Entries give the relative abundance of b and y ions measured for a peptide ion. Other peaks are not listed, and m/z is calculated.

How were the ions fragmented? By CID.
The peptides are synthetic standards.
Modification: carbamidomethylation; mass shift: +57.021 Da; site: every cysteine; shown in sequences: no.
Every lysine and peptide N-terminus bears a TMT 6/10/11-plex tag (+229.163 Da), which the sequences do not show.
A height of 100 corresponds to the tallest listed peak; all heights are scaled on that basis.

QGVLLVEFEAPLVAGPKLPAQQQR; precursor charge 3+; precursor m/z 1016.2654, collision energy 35
358.229 12 b1
415.250 15 b2
420.738 8 y7²⁺
431.236 4 y3
514.319 23 b3
559.295 12 y4
599.367 12 y8²⁺
627.403 38 b4
630.332 8 y5
647.893 23 y9²⁺
676.404 46 y10²⁺
711.923 23 y11²⁺
727.385 65 y6
740.487 58 b5
761.457 23 y12²⁺
817.999 12 y13²⁺
839.555 58 b6
840.469 35 y7
866.525 100 y14²⁺
902.044 58 y15²⁺
966.565 62 y16²⁺
968.598 92 b7
1040.099 35 y17²⁺
1104.164 58 b17²⁺
1115.666 31 b8
1154.155 31 y19²⁺
1160.706 58 b18²⁺
1197.727 12 y8
1210.697 50 y20²⁺
1244.709 46 b9
1267.239 27 y21²⁺
1294.779 62 y9
1308.780 15 b21²⁺
1315.746 58 b10
1316.773 38 y22²⁺
1345.284 58 y23²⁺
1351.801 69 y10
1372.809 31 b22²⁺
1412.799 19 b11
1422.838 50 y11
1436.839 38 b23²⁺
1521.906 12 y12
1525.883 8 b12
1624.951 8 b13
1634.990 8 y13
1695.988 12 b14
1732.043 19 y14
1753.010 12 b15
1803.080 8 y15

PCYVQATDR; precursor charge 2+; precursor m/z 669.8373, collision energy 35
290.146 1 y2
391.194 3 y3
462.231 6 y4
487.254 11 b2
590.289 9 y5
650.317 30 b3
689.358 10 y6
749.385 35 b4
852.421 15 y7
877.444 47 b5
948.481 28 b6
1012.452 12 y8
1049.529 11 b7
1164.556 100 b8

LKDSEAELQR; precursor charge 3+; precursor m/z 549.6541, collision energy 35
175.119 4 y1
343.254 2 b1
350.760 4 b2²⁺
408.273 100 b3²⁺
416.262 12 y3
416.712 4 y7²⁺
451.789 3 b4²⁺
516.310 20 b5²⁺
545.304 3 y4
551.829 1 b6²⁺
616.341 55 y5
652.854 7 y9²⁺
672.892 18 b8²⁺
736.922 15 b9²⁺
745.384 27 y6
832.416 28 y7
947.443 2 y8

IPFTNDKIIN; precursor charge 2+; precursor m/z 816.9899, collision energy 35
343.254 38 b1
473.282 2 y6²⁺
523.806 1 y7²⁺
587.375 4 b3
637.879 10 b7²⁺
645.866 16 y9²⁺
688.423 3 b4
694.421 14 b8²⁺
716.487 29 y4
750.963 21 b9²⁺
802.466 2 b5
831.514 2 y5
917.493 22 b6
945.557 3 y6
1046.604 9 y7
1193.673 2 y8
1274.751 2 b7
1290.725 100 y9

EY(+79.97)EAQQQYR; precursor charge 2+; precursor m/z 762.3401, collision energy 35
338.182 4 y2
359.213 5 b1
466.241 8 y3
594.299 10 y4
602.242 4 b2
722.358 100 y5
731.285 25 b3
793.395 14 y6
802.322 10 b4
922.438 4 y7
930.381 19 b5
1058.439 12 b6
1165.467 5 y8
1186.498 8 b7
1349.561 9 b8

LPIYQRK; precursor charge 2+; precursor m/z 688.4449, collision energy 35
343.254 37 b1
376.276 16 y1
440.307 1 b2
500.811 2 b6²⁺
517.321 24 y6²⁺
532.377 2 y2
553.391 4 b3
660.435 5 y3
716.454 2 b4
823.499 3 y4
844.513 3 b5
936.583 2 y5
1000.614 11 b6
1033.636 100 y6

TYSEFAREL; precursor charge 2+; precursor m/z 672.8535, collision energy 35
331.218 17 b1
417.246 6 y3
488.283 8 y4
494.281 13 b2
507.748 2 y8²⁺
542.785 100 b7²⁺
581.313 17 b3
607.306 63 b8²⁺
635.351 70 y5
710.356 95 b4
764.394 8 y6
851.426 28 y7
857.424 49 b5
928.461 46 b6
1014.489 42 y8

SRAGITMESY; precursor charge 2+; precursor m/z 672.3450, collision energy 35
269.113 6 y2
317.202 1 b1
357.727 2 b5²⁺
398.156 1 y3
408.250 5 b6²⁺
473.303 11 b2
514.247 2 y9²⁺
529.196 6 y4
538.292 100 b8²⁺
544.340 5 b3
581.808 88 b9²⁺
601.362 5 b4
630.244 12 y5
714.446 12 b5
815.494 9 b6
946.534 9 b7
1027.488 2 y9
1075.577 12 b8
1162.609 3 b9

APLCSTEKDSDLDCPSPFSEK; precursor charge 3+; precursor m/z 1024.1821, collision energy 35
301.207 3 b1
376.276 6 y1
505.318 3 y2
511.344 2 b3
590.797 2 y8²⁺
592.350 5 y3
671.375 1 b4
673.381 4 b8²⁺
730.895 33 b9²⁺
739.419 2 y4
758.407 1 b5
774.411 5 b10²⁺
805.882 1 y12²⁺
831.924 49 b11²⁺
836.472 18 y5
859.455 3 b6
863.396 1 y13²⁺
888.466 9 b12²⁺
923.504 5 y6
945.980 100 b13²⁺
988.497 25 b7
1042.025 4 y14²⁺
1106.546 1 y15²⁺
1118.037 9 b16²⁺
1157.070 1 y16²⁺
1166.564 1 b17²⁺
1180.587 37 y8
1200.586 2 y17²⁺
1240.098 4 b18²⁺
1280.601 3 y18²⁺
1283.614 1 b19²⁺
1295.614 6 y9
1348.135 3 b20²⁺
1385.669 35 y20²⁺
1408.698 17 y10
1460.782 2 b9
1523.725 1 y11
1610.757 8 y12
1662.841 2 b11
1725.784 1 y13
1890.952 3 b13